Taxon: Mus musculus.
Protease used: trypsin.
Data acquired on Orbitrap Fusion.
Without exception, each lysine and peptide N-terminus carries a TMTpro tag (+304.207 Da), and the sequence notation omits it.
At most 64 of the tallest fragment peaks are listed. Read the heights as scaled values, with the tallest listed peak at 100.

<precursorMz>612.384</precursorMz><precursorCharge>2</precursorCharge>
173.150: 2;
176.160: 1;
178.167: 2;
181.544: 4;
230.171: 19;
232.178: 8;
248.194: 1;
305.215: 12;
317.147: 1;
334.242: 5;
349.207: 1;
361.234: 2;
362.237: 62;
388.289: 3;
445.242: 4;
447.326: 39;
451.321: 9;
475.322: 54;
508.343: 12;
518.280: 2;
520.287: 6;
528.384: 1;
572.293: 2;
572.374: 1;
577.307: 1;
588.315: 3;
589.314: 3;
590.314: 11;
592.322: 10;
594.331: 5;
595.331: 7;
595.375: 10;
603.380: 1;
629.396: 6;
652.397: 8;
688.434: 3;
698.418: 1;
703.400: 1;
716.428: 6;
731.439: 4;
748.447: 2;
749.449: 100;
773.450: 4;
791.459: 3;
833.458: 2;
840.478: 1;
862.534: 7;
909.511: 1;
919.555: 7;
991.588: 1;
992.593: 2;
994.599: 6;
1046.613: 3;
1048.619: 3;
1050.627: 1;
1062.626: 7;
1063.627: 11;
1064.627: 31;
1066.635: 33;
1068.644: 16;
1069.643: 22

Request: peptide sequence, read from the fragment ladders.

In neutral form, the 2+ precursor at m/z 612.384 has a mass of 1222.753 Da.

In the y series, reading runs from the C-terminus and begins at water plus a proton (19.018):
y1 451.321: +432.303 = K(+304.21)
y2 508.343: +57.022 = G
y3 595.375: +87.032 = S
y4 652.397: +57.022 = G
y5 749.449: +97.052 = P
y6 862.534: +113.085 = L/I
From the end of the y ladder to the whole peptide (MH+): 361.23 = G with the terminal +304.21

b series (read from the N-terminus; start 1.007, a proton):
b1 362.237: +361.230 = G with the terminal +304.21
b2 475.322: +113.085 = L/I
b3 572.374: +97.052 = P
b4 629.396: +57.022 = G
b5 716.428: +87.032 = S
b6 773.450: +57.022 = G
MH+ - H2O - last b ion: 432.30 = K(+304.21)

Calculated mass 1222.753 Da; matched peptide GLPGSGK. The ladders do not distinguish L from I.

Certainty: 0.99
Fragment ions:
mz,ion
305.215,tag ion
334.242,a1
362.237,b1
447.326,a2
451.321,y1
475.322,b2
508.343,y2
572.374,b3
595.375,y3
603.380,prec-H2O²⁺
629.396,b4
652.397,y4
688.434,a5
698.418,b5-H2O
716.428,b5
731.439,y5-H2O
749.449,y5
773.450,b6
862.534,y6